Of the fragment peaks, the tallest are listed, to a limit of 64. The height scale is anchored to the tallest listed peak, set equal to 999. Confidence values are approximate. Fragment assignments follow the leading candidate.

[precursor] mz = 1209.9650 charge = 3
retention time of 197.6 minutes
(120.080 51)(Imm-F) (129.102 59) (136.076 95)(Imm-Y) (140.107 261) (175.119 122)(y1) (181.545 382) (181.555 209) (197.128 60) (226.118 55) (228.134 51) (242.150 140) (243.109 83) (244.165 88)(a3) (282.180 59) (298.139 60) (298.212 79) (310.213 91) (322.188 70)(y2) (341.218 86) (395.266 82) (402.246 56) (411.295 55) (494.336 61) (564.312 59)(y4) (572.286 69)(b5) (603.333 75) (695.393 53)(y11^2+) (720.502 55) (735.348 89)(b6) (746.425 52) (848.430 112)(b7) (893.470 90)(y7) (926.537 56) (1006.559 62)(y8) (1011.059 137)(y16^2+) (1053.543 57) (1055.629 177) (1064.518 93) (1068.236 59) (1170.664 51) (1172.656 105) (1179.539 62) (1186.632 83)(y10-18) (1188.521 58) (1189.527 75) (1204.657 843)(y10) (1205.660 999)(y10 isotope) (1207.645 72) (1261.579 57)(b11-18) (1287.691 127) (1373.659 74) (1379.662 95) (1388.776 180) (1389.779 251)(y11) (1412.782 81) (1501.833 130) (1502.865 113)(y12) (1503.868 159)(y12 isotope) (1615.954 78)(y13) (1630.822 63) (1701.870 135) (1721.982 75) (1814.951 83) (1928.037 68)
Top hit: IASHYYITNDTVQTYNQLLK(cam)PTLSEIELFR
Confidence in the match: 0.40
Other contenders: other (confidence 0.60)
Measured neutral mass: 3626.873 Da

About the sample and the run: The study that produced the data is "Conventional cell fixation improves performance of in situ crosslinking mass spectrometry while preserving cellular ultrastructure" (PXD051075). Species listed for the study: Escherichia coli and Homo sapiens. Cleavage enzyme: trypsin. Fragment spectra were generated by HCD and measured on Orbitrap Eclipse.